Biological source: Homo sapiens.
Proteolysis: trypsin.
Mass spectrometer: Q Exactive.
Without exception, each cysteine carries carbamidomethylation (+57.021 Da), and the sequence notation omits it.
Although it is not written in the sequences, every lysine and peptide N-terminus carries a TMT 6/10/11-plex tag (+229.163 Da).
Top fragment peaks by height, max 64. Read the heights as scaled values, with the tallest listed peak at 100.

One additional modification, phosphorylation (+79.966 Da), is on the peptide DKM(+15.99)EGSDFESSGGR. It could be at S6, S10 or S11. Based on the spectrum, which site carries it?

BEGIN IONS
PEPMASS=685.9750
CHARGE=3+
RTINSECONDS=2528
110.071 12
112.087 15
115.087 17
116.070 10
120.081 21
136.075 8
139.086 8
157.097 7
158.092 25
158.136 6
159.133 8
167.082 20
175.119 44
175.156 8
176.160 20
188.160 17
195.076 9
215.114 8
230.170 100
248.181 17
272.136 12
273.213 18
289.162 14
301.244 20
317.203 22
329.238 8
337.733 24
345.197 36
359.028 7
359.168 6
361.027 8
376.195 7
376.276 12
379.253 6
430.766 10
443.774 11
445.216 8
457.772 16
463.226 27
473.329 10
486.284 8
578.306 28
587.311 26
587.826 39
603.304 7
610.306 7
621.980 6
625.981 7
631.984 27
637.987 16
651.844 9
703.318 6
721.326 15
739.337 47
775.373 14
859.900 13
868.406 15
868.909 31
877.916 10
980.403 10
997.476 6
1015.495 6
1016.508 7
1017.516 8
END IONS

With the modification on S6 there is a fit to y5 at 463.226 and y7 at 739.337; with it on S10 there is not. Take y4 at 376.195, y5 at 463.226 and y7 at 739.337: this evidence fits S6 and not S11. The modification is assigned to S6: DKM(+15.99)EGS(+79.97)DFESSGGR.

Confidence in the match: 99%
Peaks accounted for: 112.09 = imm R-NH3; 120.08 = imm F; 158.09 = y1-NH3; 175.12 = y1; 215.11 = y2-NH3; 230.17 = cleaved tag; 272.14 = y3-NH3; 289.16 = y3; 317.20 = a1; 345.20 = b1; 359.17 = y4-NH3; 376.20 = y4; 445.22 = y5-H2O; 463.23 = y5; 610.31 = b7-H3PO4²⁺; 721.33 = y7-H2O; 739.34 = y7; 980.40 = y10-H3PO4